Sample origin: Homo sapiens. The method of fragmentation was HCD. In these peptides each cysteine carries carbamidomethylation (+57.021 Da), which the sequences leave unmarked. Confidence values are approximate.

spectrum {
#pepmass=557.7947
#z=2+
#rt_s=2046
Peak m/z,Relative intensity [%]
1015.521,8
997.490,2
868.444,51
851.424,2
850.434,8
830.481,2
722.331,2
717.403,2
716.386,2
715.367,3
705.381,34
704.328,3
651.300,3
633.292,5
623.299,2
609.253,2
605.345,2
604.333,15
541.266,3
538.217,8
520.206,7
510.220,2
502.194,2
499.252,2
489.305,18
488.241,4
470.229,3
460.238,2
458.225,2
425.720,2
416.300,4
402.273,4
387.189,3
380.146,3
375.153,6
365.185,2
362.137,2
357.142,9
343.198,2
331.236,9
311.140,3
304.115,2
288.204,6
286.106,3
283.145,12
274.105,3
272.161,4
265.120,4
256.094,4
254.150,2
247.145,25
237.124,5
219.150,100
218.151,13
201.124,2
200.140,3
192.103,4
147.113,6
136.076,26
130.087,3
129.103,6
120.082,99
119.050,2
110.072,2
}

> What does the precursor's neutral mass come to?
1113.575 Da. Working: subtract the proton mass 1.00728 from the m/z, then multiply by 2.

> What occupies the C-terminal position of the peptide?
It is lysine (K).

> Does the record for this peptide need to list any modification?
Nope.

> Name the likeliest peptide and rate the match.
VFYTDSAIAK 0.99

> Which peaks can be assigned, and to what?
y1 (147.11) | y2 (218.15) | y3 (331.24) | y4 (402.27) | y5 (489.31) | y6 (604.33) | y7 (705.38) | y8 (868.44) | y9 (1015.52) | b2 (247.15) | y1-H2O (129.10) | y1-NH3 (130.09) | y2-H2O (200.14) | y2-NH3 (201.12) | y8-H2O (850.43) | y8-NH3 (851.42) | y8-H2O^2 (425.72) | y9-H2O^2 (499.25) | a2 (219.15) | YT-CO internal (237.12) | SAI-H2O internal (254.15) | DSA-H2O internal (256.09) | YT internal (265.12) | SAI internal (272.16) | DSA internal (274.11) | FY-CO internal (283.15) | TDS-H2O internal (286.11) | TDS internal (304.12) | FY internal (311.14) | SAIA internal (343.20) | YTD-H2O internal (362.14) | TDSA internal (375.15) | YTD internal (380.15) | DSAI internal (387.19) | immonium F (120.08) | immonium Y (136.08)

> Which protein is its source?
Neuropilin-1 (NRP1, O14786), residues 246 to 255.

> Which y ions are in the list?
y1, y2, y3, y4, y5, y6, y7, y8 and y9.

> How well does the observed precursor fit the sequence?
The calculated m/z is 557.7926, so the error is +3.8 ppm.

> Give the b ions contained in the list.
b2.